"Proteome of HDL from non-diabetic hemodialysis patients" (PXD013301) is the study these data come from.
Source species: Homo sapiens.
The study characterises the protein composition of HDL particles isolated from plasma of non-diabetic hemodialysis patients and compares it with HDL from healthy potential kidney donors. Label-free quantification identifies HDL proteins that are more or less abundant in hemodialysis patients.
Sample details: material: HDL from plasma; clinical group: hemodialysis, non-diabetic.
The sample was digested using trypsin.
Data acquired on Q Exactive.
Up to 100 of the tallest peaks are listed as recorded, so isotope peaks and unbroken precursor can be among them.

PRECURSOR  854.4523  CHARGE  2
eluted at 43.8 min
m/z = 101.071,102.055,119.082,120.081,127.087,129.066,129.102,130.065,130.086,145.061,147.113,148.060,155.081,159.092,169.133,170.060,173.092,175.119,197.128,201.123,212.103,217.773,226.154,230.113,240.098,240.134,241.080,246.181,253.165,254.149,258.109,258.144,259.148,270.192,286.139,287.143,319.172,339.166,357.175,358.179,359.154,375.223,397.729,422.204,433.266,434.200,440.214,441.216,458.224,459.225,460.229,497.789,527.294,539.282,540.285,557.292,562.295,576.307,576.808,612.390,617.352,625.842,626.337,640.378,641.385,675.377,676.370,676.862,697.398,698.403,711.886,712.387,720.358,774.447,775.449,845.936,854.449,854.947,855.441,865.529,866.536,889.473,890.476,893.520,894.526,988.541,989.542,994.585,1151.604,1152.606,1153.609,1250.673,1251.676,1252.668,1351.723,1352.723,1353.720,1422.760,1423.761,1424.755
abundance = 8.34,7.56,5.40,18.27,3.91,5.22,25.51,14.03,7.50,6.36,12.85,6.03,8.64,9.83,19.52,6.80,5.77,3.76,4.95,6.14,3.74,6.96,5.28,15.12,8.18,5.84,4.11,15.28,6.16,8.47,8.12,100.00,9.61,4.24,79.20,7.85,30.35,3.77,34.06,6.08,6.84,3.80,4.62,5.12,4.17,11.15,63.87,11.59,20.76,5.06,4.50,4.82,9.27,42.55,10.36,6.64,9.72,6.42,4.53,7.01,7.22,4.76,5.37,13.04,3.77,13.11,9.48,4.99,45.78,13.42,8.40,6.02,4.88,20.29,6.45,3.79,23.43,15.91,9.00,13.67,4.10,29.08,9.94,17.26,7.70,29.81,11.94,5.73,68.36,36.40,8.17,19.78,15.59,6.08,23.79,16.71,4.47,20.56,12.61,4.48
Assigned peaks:
175.119 → y1
319.172 → y3
434.200 → y4
562.295 → y5
675.377 → y6
774.447 → y7
889.473 → y8
988.541 → y9
1151.604 → y10
576.307 → y10++
1250.673 → y11
625.842 → y11++
1351.723 → y12
676.370 → y12++
1422.760 → y13
711.886 → y13++
286.139 → b2
357.175 → b3
458.224 → b4
557.292 → b5
720.358 → b6
339.166 → b3-H2O
440.214 → b4-H2O
539.282 → b5-H2O
145.061 → a1
258.144 → a2
845.936 → parent-NH3++
854.449 → parent++
155.081 → AT-H2O internal
173.092 → AT internal
201.123 → TV internal
259.148 → a2 M+1
287.143 → b2 M+1
358.179 → b3 M+1
441.216 → b4-H2O M+1
459.225 → b4 M+1
540.285 → b5-H2O M+1
576.808 → y10++ M+1
712.387 → y13++ M+1
775.449 → y7 M+1
854.947 → parent++ M+1
855.441 → parent++ M+2
890.476 → y8 M+1
989.542 → y9 M+1
1152.606 → y10 M+1
1153.609 → y10 M+2
1251.676 → y11 M+1
1352.723 → y12 M+1
1353.720 → y12 M+2
1423.761 → y13 M+1
1424.755 → y13 M+2
Putative peptide: (+57.02)-DLATVYVDVLKDSGR [0.45] / D(+57.02)LATVYVDVLKDSGR [0.45]
The doubt is over which residue is modified.
Protein match: Apolipoprotein A-I (APOA1, P02647); Location: 37-51; Species: Homo sapiens